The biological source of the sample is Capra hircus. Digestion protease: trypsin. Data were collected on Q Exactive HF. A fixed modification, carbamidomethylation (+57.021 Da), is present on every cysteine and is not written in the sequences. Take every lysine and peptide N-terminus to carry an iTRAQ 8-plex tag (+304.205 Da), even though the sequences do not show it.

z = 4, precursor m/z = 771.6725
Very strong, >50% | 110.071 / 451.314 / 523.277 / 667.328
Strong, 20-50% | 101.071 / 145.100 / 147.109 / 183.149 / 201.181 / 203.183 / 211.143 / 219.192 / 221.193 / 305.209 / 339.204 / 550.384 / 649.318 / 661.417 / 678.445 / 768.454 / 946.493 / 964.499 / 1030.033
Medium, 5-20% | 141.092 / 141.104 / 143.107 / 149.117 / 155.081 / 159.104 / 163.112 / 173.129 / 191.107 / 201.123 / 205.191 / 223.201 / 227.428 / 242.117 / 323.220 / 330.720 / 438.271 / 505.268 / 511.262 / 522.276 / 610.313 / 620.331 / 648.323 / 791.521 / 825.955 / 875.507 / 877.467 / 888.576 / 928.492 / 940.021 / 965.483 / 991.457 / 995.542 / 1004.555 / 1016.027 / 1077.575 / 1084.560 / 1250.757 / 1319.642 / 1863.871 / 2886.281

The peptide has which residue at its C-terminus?
K = lysine.

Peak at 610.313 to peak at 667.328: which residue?
Between the peaks lies a gap of 57.015, matching glycine (G), for which the residue mass is 57.021.

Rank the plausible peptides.
W(diox)SGPLSLQEVDERPQHPLQVK
Certainty: very likely

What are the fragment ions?
523.277: b1+; 451.314: y1+; 110.071: immonium H; 667.328: b3+; 183.149: int PL-CO; 550.384: y2+; 101.071: immonium Q; 649.318: b3-H2O+; 964.499: b6+; 305.209: intact tag; 678.445: y3+; 768.454: y10++; 211.143: int PL; 1030.033: b15++; 661.417: y3-NH3+; 946.493: b6-H2O+; 877.467: b5+; 888.576: y5+; 995.542: y14-NH3++; 940.021: y13++; 610.313: b2+; 825.955: y11++; 511.262: int ERPQ; 173.129: int LS-CO; 875.507: y12++; 1250.757: y8+; 155.081: int GP; 791.521: y4+; 1077.575: b7+; 201.123: int LS; 438.271: int PLQV